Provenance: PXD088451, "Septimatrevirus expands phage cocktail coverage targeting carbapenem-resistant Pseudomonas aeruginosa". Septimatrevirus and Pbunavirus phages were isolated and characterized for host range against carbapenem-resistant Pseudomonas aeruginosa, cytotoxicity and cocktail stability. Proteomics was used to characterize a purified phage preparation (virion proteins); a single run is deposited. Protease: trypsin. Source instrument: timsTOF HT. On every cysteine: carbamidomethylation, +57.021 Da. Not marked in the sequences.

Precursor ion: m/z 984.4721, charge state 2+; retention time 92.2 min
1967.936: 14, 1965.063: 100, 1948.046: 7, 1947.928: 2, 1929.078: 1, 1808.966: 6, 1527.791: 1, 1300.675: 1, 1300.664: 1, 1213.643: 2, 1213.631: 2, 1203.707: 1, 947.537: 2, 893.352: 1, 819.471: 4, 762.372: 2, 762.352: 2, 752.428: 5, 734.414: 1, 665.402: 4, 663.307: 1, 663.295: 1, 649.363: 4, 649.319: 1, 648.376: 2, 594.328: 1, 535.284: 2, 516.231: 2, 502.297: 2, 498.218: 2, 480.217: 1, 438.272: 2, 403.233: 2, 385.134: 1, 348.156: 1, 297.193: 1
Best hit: EADSLFDDGAQGLFVDLR
Probability correct: 90%
Chemical formula: C86H130N22O31
Theoretical neutral mass: 1966.9272 Da
Error: +1.2 ppm
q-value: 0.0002
Neutral mass: 1966.930 Da
Order not fixed by the main ion series: E1-L5, G9-A10, G12-L13, D16-R18
Matched peaks:
1967.936  prec
819.471  y7
649.363  y5
498.218  b5-H2O
502.297  y4
947.537  y8
403.233  y3
516.231  b5
385.134  b4-H2O
663.295  b6
893.352  b8
Apparently also in the isolation window: VGPALNLSPQLINLMNDR (2+), giving b5 438.272, b7 665.402, b8 752.428, y6 762.352, b12 1203.707, y10 1213.631, y11 1300.664, y13 1527.791, y16 1808.966